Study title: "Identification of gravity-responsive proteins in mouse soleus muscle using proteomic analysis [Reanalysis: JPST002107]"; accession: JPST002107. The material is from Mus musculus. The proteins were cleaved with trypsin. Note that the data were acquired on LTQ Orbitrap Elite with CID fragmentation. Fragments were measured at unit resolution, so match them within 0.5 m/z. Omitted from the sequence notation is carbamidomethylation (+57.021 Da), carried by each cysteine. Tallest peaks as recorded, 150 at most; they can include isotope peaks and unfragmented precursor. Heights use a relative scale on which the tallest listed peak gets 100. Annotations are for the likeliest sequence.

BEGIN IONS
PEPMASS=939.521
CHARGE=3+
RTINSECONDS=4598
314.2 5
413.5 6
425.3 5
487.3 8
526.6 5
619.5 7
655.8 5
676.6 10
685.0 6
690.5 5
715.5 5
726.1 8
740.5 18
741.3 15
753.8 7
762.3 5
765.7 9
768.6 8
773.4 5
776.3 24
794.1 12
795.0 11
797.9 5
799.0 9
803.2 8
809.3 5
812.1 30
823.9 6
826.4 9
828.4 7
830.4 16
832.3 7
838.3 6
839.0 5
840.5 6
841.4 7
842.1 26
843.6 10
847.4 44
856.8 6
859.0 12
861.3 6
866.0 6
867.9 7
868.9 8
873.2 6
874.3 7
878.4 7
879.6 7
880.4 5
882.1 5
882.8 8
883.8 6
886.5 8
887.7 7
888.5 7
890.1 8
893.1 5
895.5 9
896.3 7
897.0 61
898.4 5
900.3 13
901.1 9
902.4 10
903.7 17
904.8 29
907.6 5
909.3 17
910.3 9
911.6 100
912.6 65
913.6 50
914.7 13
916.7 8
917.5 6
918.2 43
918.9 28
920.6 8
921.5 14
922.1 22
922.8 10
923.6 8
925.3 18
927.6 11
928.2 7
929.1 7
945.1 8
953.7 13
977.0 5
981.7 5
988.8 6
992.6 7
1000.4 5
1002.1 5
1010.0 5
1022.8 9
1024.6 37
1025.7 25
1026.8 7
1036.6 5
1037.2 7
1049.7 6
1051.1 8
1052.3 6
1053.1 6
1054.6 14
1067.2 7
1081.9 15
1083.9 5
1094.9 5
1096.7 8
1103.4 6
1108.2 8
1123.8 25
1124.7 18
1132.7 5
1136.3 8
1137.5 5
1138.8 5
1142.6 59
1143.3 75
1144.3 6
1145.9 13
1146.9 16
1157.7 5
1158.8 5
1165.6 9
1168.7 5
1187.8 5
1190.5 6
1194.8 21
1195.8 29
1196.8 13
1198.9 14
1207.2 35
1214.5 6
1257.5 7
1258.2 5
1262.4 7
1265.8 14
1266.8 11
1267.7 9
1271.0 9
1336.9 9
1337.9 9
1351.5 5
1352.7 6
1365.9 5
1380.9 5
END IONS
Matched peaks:
314.2: b3
487.3: y4
676.6: b12++
715.5: y6
768.6: b7
776.3: b14++
812.1: b15++
830.4: y16++
847.4: b16++
895.5: y17++
897.0: b17++
911.6: y8
912.6: y8 isotope
953.7: b18++
1024.6: y9
1025.7: y9 isotope
1123.8: y10
1124.7: y10 isotope
1157.7: b10
1165.6: b22++
1194.8: y11
1195.8: y22++
1214.5: b11
1265.8: y12
1266.8: y12 isotope
1336.9: y13
1337.9: y13 isotope
Proposed peptides:
- IEAIVKNYPEGHQ(+0.98)AAAVLPVLDLAQR - medium
- IEAIVKN(+0.98)YPEGHQAAAVLPVLDLAQR - very low
Neutral mass: 2815.541 Da